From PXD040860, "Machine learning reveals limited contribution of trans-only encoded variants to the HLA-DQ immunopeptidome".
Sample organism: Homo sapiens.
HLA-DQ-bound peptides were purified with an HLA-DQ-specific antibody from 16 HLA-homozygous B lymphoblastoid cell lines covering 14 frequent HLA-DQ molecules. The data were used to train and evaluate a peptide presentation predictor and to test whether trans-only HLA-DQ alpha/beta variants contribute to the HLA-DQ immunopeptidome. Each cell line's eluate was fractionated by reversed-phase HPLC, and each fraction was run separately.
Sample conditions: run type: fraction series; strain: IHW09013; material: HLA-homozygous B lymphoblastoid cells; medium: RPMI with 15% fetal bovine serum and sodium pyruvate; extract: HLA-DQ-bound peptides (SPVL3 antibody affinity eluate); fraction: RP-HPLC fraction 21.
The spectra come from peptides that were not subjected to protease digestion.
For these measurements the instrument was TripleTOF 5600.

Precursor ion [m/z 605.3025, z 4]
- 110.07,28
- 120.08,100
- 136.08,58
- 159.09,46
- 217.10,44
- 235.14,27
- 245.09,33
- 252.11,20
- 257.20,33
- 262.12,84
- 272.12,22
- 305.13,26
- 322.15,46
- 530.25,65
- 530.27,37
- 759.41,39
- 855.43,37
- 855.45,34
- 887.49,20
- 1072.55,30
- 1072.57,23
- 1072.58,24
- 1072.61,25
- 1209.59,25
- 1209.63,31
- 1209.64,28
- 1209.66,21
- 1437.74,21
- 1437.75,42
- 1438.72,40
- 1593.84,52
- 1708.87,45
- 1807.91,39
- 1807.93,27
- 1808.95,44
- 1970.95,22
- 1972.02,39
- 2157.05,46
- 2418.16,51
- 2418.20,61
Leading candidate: FNWYVDGVEVHNAKTKPREE, 0.99
Chemical formula: C109H160N30O33
Precursor error: +1.9 ppm
Explained intensity: 59%
Observed mass: 2417.181 Da
Marked peaks:
- 110.07,28 = immonium H
- 120.08,100 = immonium F
- 136.08,58 = immonium Y
- 159.09,46 = immonium W
- 217.10,44 = unassigned
- 235.14,27 = unassigned
- 245.09,33 = b2-NH3
- 252.11,20 = int. HN
- 257.20,33 = unassigned
- 262.12,84 = b2
- 272.12,22 = int. VDG
- 305.13,26 = unassigned
- 322.15,46 = unassigned
- 530.25,65 = y4
- 530.27,37 = unassigned
- 759.41,39 = y6
- 855.43,37 = unassigned
- 855.45,34 = unassigned
- 887.49,20 = y7
- 1072.55,30 = unassigned
- 1072.57,23 = y9
- 1072.58,24 = unassigned
- 1072.61,25 = unassigned
- 1209.59,25 = p²⁺
- 1209.63,31 = y10
- 1209.64,28 = unassigned
- 1209.66,21 = unassigned
- 1437.74,21 = y12
- 1437.75,42 = unassigned
- 1438.72,40 = unassigned
- 1593.84,52 = y14
- 1708.87,45 = y15
- 1807.91,39 = unassigned
- 1807.93,27 = y16
- 1808.95,44 = y16 M+1
- 1970.95,22 = y17
- 1972.02,39 = unassigned
- 2157.05,46 = y18
- 2418.16,51 = p
- 2418.20,61 = unassigned